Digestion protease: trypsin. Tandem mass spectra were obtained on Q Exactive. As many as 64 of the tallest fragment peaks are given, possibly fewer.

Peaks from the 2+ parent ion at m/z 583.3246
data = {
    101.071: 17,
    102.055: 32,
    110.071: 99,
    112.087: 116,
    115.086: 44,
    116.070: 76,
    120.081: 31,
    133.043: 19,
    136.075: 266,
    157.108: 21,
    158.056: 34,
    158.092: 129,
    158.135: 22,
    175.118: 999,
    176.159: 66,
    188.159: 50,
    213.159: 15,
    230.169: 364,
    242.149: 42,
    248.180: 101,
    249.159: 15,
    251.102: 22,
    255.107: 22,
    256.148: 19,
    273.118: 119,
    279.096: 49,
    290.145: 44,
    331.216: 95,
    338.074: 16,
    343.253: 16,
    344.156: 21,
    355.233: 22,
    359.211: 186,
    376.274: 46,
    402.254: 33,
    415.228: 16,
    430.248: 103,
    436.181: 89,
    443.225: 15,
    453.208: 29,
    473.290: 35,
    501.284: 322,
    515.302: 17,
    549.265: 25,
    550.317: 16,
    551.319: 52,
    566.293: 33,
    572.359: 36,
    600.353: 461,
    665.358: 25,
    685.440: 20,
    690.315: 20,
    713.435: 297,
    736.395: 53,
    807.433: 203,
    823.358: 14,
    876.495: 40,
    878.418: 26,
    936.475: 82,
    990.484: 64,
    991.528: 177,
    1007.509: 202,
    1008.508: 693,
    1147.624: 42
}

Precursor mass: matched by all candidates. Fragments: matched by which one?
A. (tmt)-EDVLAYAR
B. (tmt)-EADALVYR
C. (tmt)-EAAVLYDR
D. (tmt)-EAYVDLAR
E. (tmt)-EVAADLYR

Candidate C, (tmt)-EAAVLYDR. The b and y ion matches total 4 for A, 6 for B, 14 for C, 6 for D and 6 for E.

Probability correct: 99%
Ion assignments:
175.118	y1
600.353	b4
230.169	intact tag
501.284	b3
713.435	b5
136.075	imm(Y)
807.433	y7
359.211	b1
991.528	b7
158.092	y1-NH3
273.118	y2-NH3
112.087	imm(R-NH3)
430.248	b2
331.216	a1
436.181	y3-NH3
736.395	y6
279.096	YD internal
290.145	y2
242.149	AAV internal
876.495	b6
572.359	a4
473.290	a3
566.293	y4
402.254	a2
102.055	imm(E)
453.208	y3
665.358	y5
549.265	y4-NH3
251.102	YD-CO internal
355.233	AAVL internal
157.108	y1-H2O
685.440	a5
213.159	VL internal